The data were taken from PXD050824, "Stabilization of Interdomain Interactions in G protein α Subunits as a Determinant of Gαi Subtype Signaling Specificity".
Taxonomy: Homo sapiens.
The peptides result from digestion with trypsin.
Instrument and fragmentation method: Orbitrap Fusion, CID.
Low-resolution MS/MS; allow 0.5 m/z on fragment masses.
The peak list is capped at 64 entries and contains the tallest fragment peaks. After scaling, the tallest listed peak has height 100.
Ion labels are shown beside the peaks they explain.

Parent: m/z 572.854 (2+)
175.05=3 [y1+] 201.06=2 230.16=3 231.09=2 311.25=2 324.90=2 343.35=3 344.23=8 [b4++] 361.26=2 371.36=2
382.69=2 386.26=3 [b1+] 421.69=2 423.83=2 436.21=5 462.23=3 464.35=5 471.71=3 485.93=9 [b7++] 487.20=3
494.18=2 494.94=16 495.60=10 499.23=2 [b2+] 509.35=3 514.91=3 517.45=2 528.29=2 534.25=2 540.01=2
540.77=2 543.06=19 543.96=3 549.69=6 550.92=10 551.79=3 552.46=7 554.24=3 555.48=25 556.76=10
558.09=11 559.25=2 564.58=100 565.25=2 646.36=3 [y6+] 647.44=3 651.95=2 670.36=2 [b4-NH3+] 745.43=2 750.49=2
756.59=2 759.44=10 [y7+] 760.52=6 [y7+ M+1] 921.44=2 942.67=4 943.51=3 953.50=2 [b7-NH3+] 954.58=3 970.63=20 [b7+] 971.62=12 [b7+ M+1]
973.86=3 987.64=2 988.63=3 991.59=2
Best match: [TMT6plex]-RLSTSPVR [confident]
Molecular formula: C46[13C]4H90N15[15N]O14
Matched intensity: 20%
Organism: Homo sapiens
Order not fixed by the main ion series: S3-T4, S5-V7